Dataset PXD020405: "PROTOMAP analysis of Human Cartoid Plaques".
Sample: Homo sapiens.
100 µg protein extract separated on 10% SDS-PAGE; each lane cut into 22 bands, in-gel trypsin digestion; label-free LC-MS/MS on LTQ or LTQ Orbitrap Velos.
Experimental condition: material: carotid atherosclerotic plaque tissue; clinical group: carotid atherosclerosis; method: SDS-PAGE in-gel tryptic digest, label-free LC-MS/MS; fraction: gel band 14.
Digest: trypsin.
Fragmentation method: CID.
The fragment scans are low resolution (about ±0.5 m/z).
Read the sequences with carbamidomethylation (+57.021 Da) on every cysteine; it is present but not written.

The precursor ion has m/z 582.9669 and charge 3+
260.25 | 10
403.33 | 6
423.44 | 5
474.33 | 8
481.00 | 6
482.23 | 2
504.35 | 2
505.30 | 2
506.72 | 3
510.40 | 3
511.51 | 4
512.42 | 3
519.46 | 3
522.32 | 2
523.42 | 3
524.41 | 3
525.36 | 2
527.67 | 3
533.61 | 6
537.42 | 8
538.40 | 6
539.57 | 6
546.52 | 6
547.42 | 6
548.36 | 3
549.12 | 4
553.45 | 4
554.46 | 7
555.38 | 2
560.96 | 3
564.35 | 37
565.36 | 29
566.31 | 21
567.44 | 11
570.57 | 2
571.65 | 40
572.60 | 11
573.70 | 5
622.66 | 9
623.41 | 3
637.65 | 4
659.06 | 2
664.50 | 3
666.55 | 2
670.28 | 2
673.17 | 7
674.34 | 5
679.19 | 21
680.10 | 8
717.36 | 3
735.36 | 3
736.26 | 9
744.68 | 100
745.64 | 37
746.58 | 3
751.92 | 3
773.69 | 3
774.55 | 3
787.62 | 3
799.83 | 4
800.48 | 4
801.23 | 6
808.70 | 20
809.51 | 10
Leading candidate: MQMLK[Acetyl]LDKENAIDR
Confidence in the match: 45%
Alternative assignments: MQMLK[Acetyl]LDKENALDR - 45%
Leucine and isoleucine cannot be told apart here.
Marked peaks, assuming the first: {"744.68": "y12++", "571.65": "b9-H2O++", "679.19": "y11++", "808.70": "y13++", "260.25": "b2", "622.66": "y10++", "537.42": "y9++", "474.33": "y4", "403.33": "y3", "717.36": "y6", "504.35": "b4"}